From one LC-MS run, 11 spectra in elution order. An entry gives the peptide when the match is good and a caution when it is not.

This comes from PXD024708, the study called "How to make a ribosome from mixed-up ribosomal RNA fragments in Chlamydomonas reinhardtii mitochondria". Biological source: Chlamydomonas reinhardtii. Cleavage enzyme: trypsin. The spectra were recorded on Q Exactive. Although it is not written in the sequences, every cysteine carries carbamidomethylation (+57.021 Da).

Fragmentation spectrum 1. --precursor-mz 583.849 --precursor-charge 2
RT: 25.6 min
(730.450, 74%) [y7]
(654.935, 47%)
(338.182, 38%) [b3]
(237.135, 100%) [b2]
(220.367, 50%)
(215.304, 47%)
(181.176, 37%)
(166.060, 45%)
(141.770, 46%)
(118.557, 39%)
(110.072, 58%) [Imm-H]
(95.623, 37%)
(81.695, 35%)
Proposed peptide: VHTVPTKVTGK [90%]
Elemental formula: C52H91N15O15

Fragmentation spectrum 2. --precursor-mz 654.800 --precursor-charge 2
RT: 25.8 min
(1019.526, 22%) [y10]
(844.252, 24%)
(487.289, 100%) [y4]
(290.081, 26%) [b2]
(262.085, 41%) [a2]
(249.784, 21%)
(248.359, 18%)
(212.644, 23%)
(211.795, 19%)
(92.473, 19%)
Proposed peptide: CESSGAMVPKDK [60%]

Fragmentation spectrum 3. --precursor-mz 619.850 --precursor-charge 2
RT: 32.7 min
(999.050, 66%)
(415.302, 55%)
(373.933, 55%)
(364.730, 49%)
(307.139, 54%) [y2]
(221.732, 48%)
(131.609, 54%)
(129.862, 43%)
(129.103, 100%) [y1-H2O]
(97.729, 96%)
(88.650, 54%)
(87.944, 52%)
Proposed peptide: KKTAVAVAYCK [60%]

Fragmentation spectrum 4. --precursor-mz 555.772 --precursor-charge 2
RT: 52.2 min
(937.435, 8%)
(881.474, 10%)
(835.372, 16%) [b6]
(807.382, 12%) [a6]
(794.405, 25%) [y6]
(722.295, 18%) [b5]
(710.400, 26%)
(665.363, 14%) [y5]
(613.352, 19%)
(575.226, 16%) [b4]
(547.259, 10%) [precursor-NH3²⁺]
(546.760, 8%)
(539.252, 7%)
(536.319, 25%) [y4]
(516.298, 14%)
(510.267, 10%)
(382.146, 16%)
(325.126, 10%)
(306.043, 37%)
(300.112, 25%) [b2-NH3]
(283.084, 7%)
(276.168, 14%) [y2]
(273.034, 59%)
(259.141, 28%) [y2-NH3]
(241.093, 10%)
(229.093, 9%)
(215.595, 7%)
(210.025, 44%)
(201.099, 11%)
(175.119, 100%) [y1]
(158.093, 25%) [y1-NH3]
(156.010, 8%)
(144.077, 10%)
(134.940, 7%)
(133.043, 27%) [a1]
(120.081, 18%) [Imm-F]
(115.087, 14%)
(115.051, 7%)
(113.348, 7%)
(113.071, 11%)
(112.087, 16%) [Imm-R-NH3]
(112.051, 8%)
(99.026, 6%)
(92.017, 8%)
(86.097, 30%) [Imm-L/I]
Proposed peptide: CREEFLTR [99%]
Elemental formula: C46H75N15O15S

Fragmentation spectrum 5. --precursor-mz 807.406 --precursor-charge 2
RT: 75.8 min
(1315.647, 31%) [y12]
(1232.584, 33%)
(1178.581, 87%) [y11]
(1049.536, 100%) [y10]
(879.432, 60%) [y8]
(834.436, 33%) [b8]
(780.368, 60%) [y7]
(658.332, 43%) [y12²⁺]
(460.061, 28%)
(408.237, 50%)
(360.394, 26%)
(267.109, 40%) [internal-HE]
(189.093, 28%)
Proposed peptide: LGQHEAVVSAFEGNR [90%]
Elemental formula: C69H108N22O23

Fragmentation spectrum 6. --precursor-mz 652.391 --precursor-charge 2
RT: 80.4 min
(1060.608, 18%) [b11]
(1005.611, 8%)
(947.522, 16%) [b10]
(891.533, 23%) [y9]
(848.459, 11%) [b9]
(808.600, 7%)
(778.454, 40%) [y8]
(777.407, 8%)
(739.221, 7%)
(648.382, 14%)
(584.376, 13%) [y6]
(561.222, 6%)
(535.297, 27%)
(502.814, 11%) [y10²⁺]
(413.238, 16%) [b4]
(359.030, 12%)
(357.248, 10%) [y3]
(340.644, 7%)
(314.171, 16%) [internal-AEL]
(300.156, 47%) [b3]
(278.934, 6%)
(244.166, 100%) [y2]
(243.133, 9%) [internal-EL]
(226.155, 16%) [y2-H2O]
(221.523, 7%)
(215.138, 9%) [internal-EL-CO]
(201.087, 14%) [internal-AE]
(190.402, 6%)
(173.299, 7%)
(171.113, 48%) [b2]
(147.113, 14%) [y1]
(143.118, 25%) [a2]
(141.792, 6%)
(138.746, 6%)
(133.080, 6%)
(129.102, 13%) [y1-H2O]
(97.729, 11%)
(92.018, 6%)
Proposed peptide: VAELLGHAGVLPK [99%]
Elemental formula: C60H102N16O16

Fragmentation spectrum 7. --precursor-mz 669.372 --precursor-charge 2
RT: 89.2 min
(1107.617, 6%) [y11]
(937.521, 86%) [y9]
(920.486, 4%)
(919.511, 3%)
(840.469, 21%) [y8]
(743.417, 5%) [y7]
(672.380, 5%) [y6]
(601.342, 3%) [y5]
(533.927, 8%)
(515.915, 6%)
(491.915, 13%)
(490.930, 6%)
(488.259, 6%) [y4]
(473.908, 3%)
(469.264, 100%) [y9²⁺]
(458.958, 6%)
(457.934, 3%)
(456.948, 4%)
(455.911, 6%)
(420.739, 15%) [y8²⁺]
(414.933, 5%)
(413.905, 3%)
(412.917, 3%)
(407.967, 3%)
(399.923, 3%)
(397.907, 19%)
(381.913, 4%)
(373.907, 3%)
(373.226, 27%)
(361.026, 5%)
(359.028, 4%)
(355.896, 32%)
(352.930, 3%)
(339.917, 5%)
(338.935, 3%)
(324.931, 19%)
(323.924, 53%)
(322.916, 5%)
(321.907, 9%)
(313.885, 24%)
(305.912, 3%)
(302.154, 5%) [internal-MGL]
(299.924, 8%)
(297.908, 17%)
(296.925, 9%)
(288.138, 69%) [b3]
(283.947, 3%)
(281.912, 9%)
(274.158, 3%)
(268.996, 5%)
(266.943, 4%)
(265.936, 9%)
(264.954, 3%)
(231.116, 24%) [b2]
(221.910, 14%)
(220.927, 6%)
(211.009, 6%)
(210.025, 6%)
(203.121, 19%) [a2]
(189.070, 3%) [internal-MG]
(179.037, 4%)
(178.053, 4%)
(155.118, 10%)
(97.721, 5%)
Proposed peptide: VMGLPPAALGQQR [99%]
Elemental formula: C58H100N18O16S

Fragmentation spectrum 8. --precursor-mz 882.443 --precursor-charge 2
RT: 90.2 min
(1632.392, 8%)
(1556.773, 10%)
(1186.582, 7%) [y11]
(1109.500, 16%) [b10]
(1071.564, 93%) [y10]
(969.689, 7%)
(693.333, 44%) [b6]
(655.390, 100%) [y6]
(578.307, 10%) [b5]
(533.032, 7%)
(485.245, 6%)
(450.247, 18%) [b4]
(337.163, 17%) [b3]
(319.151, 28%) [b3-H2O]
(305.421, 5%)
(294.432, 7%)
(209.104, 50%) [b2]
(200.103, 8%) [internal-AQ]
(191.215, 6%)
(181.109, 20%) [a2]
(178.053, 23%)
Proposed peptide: HAQLQDPGFDPLAAQR [90%]
Elemental formula: C77H118N24O24

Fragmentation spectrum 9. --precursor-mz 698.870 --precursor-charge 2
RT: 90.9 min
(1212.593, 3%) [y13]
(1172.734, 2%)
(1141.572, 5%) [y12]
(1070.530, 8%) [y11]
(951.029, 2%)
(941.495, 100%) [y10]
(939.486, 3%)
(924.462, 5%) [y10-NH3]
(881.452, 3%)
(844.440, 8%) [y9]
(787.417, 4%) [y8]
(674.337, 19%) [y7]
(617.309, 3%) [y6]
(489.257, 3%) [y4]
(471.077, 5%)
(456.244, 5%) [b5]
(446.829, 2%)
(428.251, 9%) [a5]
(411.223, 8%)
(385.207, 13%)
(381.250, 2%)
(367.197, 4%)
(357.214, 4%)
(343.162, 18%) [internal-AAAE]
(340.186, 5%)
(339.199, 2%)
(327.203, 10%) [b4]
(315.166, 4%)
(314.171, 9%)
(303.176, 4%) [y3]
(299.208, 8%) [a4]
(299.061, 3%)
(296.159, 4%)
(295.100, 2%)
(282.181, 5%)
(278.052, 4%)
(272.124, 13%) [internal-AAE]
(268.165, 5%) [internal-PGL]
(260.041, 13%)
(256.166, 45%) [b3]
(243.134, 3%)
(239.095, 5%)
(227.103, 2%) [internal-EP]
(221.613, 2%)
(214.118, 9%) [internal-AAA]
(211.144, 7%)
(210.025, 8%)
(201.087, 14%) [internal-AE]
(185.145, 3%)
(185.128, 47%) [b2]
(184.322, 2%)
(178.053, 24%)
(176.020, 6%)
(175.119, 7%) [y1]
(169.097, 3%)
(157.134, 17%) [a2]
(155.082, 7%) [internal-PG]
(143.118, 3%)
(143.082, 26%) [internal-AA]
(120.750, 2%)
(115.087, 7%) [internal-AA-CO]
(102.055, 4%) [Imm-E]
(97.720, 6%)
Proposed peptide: LAAAEPGLGGAWGAR [99%]
Elemental formula: C62H97N19O18

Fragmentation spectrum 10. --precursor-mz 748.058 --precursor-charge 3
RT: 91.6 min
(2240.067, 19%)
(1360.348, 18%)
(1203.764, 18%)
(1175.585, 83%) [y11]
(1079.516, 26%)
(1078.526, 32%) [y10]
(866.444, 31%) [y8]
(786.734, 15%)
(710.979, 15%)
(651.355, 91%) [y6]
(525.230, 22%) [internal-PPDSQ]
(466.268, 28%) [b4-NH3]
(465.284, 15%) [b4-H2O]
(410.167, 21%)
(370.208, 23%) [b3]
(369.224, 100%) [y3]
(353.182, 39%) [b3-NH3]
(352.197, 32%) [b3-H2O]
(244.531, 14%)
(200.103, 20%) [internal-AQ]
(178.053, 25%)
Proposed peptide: QLQLLGSGAAQPPDSQPGQPPR [90%]
Elemental formula: C96H156N30O32

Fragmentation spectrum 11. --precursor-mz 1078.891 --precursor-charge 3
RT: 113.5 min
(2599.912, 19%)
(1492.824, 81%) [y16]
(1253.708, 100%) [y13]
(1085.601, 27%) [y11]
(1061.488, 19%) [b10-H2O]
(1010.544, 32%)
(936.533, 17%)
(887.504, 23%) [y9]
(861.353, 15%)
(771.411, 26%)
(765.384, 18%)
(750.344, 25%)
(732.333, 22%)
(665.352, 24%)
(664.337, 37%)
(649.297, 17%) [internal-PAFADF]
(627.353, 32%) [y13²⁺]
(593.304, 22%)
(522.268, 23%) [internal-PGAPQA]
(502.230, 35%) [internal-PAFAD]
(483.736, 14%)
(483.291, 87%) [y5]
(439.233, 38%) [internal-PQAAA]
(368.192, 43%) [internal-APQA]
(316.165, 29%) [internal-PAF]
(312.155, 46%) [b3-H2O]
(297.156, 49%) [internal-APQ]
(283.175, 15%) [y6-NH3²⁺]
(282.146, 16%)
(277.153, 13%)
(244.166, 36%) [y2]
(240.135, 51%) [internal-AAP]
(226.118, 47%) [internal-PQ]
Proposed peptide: ETVPAFADFTPGAPQAAAPAAPAPTPAHVPAAPK [60%]